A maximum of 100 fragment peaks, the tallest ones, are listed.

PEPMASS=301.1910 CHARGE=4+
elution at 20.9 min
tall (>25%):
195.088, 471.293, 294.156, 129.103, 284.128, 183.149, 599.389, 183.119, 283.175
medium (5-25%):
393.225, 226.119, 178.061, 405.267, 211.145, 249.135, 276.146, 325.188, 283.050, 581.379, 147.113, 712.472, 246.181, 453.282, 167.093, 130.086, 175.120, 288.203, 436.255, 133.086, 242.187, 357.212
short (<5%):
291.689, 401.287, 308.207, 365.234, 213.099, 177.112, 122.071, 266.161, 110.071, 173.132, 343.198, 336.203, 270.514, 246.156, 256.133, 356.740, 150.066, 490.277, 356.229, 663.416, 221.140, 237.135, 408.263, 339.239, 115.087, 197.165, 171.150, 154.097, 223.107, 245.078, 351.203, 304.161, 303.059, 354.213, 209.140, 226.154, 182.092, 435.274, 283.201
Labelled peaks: {"195.088": "b2", "471.293": "y4", "294.156": "b3", "129.103": "y1-H2O", "183.149": "int. PI-CO", "599.389": "y5", "393.225": "b4", "226.119": "int. PQ", "405.267": "y7++", "211.145": "int. PI", "276.146": "b3-H2O", "325.188": "int. PQV", "147.113": "y1", "712.472": "y6", "246.181": "y2", "453.282": "y4-H2O", "167.093": "a2", "130.086": "y1-NH3", "242.187": "int. IK", "357.212": "y3-NH3", "266.161": "a3", "110.071": "immonium H", "336.203": "int. HVV", "270.514": "y7+++", "356.740": "y6++", "490.277": "b5", "356.229": "y3-H2O", "663.416": "int. PIKPQV", "237.135": "int. HV", "339.239": "int. PIK", "354.213": "int. KPQ", "209.140": "int. HV-CO", "226.154": "int. KP"}
Peptide candidates: {"GHVVPIKPQVK": "99%"}
Modified residues: none; Elemental formula: C56H96N16O13; Mass error: +0.5 ppm; Bond coverage: 8 of 10; Source protein: Mitotic interactor and substrate of PLK1 (MISP, Q8IVT2); Position in protein: 242-252; Species: Homo sapiens; Neutral mass: 1200.735 Da; Order taken from the database: G1-H2, P8-Q9

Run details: Biological source: Homo sapiens. Fragment ions were generated by HCD.